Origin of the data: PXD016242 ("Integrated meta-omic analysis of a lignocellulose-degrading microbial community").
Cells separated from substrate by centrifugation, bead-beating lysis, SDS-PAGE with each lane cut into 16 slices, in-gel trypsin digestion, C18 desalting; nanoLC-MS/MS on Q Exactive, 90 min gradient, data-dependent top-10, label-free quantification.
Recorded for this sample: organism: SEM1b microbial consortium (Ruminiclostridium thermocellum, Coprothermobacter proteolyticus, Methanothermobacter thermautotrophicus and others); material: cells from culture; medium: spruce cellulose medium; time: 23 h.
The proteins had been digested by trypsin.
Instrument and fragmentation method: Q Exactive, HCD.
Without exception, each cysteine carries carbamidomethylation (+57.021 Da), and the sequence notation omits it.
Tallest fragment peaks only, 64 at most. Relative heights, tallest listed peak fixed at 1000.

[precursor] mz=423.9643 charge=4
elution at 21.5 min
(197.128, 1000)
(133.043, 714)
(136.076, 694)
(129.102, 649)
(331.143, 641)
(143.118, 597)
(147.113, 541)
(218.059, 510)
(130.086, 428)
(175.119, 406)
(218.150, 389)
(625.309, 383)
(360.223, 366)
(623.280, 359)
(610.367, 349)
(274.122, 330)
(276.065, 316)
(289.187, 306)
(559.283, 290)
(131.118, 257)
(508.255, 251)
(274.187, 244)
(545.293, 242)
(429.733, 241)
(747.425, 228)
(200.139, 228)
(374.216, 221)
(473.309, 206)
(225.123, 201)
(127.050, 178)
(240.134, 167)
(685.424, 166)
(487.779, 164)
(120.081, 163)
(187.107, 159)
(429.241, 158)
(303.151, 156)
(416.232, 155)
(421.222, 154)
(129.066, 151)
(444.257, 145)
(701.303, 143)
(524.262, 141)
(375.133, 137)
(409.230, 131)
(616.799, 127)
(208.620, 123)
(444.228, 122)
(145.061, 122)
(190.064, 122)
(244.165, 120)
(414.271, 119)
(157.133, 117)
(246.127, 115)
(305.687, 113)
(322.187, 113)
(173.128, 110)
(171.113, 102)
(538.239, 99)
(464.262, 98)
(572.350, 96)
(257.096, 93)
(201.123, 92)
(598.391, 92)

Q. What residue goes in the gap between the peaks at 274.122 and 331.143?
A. Delta = 57.021; match: glycine (G) (residue mass 57.021).

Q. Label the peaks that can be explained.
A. 129.10 (y1-H2O+); 130.09 (y1-NH3+); 133.04 (imm(C(cam))); 147.11 (y1+); 200.14 (y2-H2O+); 201.12 (y2-NH3+); 218.15 (y2+); 246.13 (a2+); 274.12 (b2+); 289.19 (y3+); 303.15 (a3+); 305.69 (y6++); 322.19 (internal-HLA); 331.14 (b3+); 360.22 (y4+); 374.22 (y7++); 375.13 (internal-CDV); 416.23 (a4+); 429.73 (y8-NH3++); 444.23 (b4+); 473.31 (y5+); 487.78 (y9++); 545.29 (y10++); 610.37 (y6+); 616.80 (y11-NH3++); 625.31 (y11++); 747.43 (y7+)

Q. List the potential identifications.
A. ICGICDVQHHLAAAK - 99%

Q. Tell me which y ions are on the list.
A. y1, y2, y3, y4, y5, y6, y7, y9, y10 and y11.

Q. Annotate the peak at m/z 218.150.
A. The ion y2+ accounts for m/z 218.150: the last 2 residues (AK), charge 1+.

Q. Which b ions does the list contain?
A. b2, b3 and b4.

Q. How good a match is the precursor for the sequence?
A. The calculated m/z is 423.9632, so the error is +2.7 ppm.